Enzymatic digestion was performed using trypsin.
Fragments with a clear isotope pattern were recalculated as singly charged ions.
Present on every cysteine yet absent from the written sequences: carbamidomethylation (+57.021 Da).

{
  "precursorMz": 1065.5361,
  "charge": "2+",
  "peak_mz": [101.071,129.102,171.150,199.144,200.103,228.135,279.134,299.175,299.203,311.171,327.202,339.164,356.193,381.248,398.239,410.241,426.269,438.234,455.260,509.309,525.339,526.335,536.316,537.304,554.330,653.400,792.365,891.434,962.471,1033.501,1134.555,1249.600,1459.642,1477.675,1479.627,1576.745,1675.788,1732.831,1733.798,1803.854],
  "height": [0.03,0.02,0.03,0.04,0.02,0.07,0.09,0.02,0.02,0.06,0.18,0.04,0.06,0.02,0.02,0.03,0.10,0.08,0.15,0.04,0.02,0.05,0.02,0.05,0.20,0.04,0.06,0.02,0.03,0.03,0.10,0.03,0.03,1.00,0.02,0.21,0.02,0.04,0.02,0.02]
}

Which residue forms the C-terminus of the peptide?
The residue is arginine (R).

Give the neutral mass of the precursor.
The neutral mass is 2129.058 Da, from (m/z − 1.00728) × 2.

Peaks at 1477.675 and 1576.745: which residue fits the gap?
The separation is 99.070, consistent with valine (V) at residue mass 99.068.

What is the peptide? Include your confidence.
VVQAGVVPMDTAAVCSEIQR
Assignment confidence: 0.99

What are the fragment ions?
792.365 y6; 891.434 y7; 962.471 y8; 1033.501 y9; 1134.555 y10; 1477.675 y13; 1576.745 y14; 1732.831 y16; 1803.854 y17; 199.144 b2; 327.202 b3; 398.239 b4; 455.260 b5; 554.330 b6; 653.400 b7; 438.234 b5-NH3; 536.316 b6-H2O; 537.304 b6-NH3; 171.150 a2; 299.203 a3; 526.335 a6; 200.103 QA internal; 228.135 VQ internal; 356.193 VQAG internal; 101.071 Q immonium

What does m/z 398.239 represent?
m/z: 398.239 | Ion: b4 | Description: the first 4 residues (VVQA), charge 1+

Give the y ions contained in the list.
y6, y7, y8, y9, y10, y13, y14, y16 and y17.

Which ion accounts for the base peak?
The peak at m/z 1477.675 comes from y13, that is, the last 13 residues (PMDTAAVCSEIQR), charge 1+.